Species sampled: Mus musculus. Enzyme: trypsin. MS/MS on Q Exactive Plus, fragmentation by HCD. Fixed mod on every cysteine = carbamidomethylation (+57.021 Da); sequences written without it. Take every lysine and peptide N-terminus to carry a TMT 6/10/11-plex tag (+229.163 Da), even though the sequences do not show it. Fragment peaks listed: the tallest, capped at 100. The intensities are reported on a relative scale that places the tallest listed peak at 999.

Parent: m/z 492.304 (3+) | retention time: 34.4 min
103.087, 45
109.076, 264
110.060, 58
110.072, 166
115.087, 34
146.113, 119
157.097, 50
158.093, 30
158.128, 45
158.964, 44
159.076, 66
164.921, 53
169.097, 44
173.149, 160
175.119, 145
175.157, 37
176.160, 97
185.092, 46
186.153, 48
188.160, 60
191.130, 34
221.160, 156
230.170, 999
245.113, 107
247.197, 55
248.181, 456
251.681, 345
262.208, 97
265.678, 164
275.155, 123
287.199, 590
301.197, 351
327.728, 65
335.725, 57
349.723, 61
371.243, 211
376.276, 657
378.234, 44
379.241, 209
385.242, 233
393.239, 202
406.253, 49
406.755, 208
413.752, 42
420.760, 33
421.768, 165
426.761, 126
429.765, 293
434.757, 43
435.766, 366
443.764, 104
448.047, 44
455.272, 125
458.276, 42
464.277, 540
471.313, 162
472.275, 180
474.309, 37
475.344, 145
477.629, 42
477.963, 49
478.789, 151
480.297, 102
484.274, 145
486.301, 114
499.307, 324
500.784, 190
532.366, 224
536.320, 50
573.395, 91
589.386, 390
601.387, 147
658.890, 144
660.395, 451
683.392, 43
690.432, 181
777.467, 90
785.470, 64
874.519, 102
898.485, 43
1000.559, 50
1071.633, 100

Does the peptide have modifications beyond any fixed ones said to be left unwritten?
Modifications to report: none.

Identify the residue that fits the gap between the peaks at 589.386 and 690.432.
The gap equals 101.046 and corresponds to threonine (T), which has a residue mass of 101.048.

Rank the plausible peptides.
{"LRQASTNVK": "high"}

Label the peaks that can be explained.
y1 +K 376.276; y2 +V 475.344; y3 +N 589.386; y4 +T 690.432; y5 +S 777.467; b4(2+) 349.723; b5 +S 785.470; b5(2+) 393.239; b6(2+) +T 443.764; b7 +N 1000.559; b7(2+) 500.784; b6-18(2+) 434.757; p-18(3+) 486.301